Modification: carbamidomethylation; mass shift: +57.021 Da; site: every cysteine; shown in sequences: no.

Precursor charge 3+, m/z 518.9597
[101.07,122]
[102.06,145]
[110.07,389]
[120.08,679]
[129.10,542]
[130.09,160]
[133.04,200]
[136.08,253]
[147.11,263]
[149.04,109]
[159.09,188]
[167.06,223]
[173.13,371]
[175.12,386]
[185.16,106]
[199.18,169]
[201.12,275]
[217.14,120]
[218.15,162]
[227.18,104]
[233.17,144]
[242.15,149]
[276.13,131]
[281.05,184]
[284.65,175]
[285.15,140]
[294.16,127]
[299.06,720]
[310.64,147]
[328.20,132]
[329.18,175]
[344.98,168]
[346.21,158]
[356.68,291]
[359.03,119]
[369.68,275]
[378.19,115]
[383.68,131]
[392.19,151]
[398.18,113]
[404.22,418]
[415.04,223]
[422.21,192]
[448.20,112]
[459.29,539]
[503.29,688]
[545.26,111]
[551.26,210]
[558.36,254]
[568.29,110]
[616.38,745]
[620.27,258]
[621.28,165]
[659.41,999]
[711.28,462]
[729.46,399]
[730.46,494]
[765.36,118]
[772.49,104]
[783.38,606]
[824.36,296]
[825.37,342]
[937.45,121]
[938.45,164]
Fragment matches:
| m/z | ion |
|---|---|
| 101.07 | imm Q |
| 110.07 | imm H |
| 129.10 | y(1)-18 |
| 130.09 | y(1)-17 |
| 136.08 | imm Y |
| 147.11 | y(1) |
| 201.12 | y(2)-17 |
| 218.15 | y(2) |
| 328.20 | y(3)-18 |
| 329.18 | y(3)-17 |
| 346.21 | y(3) |
| 356.68 | b(6)^2 |
| 383.68 | b(7)-17^2 |
| 392.19 | b(7)^2 |
| 398.18 | b(3) |
| 459.29 | y(4) |
| 558.36 | y(5) |
| 659.41 | y(6) |
| 765.36 | b(7)-18 |
| 772.49 | y(7) |
| 783.38 | b(7) |
Candidate: PYHSLNAITVLQAK, confident, 99%
Mods: none; Chemical formula: C71H115N19O20; Matched intensity: 35%; Backbone bonds with an ion: 9 of 13; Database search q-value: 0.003; Precursor neutral mass: 1553.857 Da; Order not shown by the fragments: P1-H3, S4-N6

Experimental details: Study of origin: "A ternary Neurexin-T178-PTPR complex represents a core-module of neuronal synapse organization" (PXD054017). Organisms in this study: Mus musculus and Rattus norvegicus. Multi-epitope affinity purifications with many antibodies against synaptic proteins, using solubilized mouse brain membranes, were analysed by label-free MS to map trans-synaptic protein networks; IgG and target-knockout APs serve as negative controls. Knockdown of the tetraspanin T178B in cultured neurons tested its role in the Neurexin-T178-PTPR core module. Sample details: material: brain membrane fraction; treatment: none (input membranes); method: Q Exactive HF-X, HCD top25. The digesting enzyme was trypsin. The experiment used HCD for fragmentation.